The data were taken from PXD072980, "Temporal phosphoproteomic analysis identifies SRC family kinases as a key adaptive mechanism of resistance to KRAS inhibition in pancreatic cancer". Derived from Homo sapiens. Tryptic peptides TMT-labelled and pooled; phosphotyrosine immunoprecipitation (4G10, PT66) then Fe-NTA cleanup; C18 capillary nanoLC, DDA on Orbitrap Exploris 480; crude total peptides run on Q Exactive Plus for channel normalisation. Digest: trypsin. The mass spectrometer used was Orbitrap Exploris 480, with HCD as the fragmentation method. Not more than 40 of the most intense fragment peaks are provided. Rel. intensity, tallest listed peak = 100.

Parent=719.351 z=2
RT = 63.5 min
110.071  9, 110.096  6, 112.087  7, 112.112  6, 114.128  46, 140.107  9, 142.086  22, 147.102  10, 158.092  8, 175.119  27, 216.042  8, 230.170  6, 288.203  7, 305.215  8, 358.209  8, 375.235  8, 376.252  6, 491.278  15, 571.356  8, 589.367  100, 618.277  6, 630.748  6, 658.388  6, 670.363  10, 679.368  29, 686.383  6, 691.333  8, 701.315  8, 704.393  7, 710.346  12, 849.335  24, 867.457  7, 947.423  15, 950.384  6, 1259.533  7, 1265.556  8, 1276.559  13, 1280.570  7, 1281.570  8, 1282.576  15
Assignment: (+304.21)-ADY(+79.97)DTLSLR (confidence 0.99)
PTMs: a TMTpro tag on the N-terminus and phosphorylation on Y3; Molecular formula: C53[13C]7H98N13[15N]2O23P; Calculated mass: 1436.6873 Da; Intensity explained: 54%; Bond coverage: 8 of 8; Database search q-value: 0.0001; Protein match: Plakophilin-3 (PKP3, Q9Y446); Protein positions: 174-182
Labelled peaks: {"175.119": "y1", "288.203": "y2", "375.235": "y3", "589.367": "y5", "704.393": "y6", "947.423": "y7", "376.252": "b1", "491.278": "b2", "849.335": "b4", "950.384": "b5", "158.092": "y1-NH3", "358.209": "y3-NH3", "571.356": "y5-H2O", "686.383": "y6-H2O", "670.363": "p-H3PO4 2+", "710.346": "p-H2O 2+", "112.087": "immonium R-NH3", "216.042": "immonium Y(ph)", "305.215": "cleaved tag"}